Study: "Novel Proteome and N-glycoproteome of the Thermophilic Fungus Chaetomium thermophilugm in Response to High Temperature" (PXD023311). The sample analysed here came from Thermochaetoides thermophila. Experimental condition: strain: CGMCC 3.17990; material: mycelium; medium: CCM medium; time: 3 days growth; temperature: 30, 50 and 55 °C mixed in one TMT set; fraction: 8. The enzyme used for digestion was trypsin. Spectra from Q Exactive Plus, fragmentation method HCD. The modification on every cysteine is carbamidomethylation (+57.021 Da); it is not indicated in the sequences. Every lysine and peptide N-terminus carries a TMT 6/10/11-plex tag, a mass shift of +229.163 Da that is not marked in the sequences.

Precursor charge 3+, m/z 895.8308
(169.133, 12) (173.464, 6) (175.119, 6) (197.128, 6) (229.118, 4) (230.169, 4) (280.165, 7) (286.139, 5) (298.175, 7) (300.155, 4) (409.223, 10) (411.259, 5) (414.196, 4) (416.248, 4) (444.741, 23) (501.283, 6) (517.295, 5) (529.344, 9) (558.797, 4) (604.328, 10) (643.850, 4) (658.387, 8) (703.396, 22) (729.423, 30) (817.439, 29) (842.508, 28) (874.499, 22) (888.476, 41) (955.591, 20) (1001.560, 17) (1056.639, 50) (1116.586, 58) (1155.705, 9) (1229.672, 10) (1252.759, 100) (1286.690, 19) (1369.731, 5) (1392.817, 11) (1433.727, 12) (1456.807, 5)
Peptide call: WTSVNALDLGM[Oxidation]PVTLIAEAVLAR
How sure: almost certain
Molecular formula: C118[13C]4H202N29[15N]O35S
Theoretical neutral mass: 2684.4774 Da
Precursor error: -2.5 ppm
Explained intensity: 92%
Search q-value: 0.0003
Protein: 6-phosphogluconate dehydrogenase, decarboxylating (CTHT_0060270, G0SEZ8)
Position in protein: 303-325
Protein's organism: Chaetomium thermophilum
Order taken from the database: A19-A22
Annotation: [(169.133, "int PV-CO"), (175.119, "y(1)"), (197.128, "int PV"), (229.118, "int LD"), (230.169, "cleaved tag"), (280.165, "int PVT-H2O"), (286.139, "int DLG"), (298.175, "int PVT"), (300.155, "int ALD"), (411.259, "int PVTL"), (414.196, "int NALD"), (416.248, "b(1)"), (517.295, "b(2)"), (529.344, "y(5)"), (604.328, "b(3)"), (658.387, "y(6)"), (703.396, "b(4)"), (729.423, "y(7)"), (817.439, "b(5)"), (842.508, "y(8)"), (874.499, "p-CH4SO^3"), (888.476, "b(6)"), (955.591, "y(9)"), (1001.560, "b(7)"), (1056.639, "y(10)"), (1116.586, "b(8)"), (1155.705, "y(11)"), (1229.672, "b(9)"), (1252.759, "y(12)"), (1286.690, "b(10)"), (1369.731, "b(11)-CH4SO"), (1392.817, "y(14)-CH4SO"), (1433.727, "b(11)"), (1456.807, "y(14)")]